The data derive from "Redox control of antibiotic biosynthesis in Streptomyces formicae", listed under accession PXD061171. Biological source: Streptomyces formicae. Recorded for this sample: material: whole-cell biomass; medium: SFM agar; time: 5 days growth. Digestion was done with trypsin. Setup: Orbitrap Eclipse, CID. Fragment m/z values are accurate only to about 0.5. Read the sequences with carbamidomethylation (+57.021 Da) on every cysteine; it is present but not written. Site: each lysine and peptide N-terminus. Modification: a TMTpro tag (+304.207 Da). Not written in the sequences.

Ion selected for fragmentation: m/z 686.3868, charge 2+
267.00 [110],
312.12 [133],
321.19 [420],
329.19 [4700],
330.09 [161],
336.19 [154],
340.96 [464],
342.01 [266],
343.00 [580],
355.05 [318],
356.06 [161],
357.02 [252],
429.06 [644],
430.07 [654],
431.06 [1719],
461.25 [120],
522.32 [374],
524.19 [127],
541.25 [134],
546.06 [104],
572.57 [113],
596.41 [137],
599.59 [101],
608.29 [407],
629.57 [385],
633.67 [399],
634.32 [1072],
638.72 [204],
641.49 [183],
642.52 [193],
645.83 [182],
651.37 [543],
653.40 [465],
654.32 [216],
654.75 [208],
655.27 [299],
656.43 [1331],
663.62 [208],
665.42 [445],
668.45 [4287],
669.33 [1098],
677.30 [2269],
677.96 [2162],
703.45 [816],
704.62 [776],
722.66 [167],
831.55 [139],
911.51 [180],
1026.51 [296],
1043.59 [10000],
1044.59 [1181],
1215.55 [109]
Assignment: RLEQPDGPR
ID confidence: 99%
PTMs: only the fixed ones; Calculated mass: 1370.7591 Da; Matched intensity: 48%; Backbone bonds with an ion: 3 of 8; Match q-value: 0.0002; From protein: Proteasome subunit beta (prcB, A0ABY3WNF0); Location: 269-277
Assigned peaks: y3 = 329.19 | b3 = 703.45 | b4 = 831.55 | b6 = 1043.59 | b6++ = 522.32 | y6-H2O = 651.37 | b6-NH3 = 1026.51 | prec-H2O++ = 677.30 | b6 iso1 = 1044.59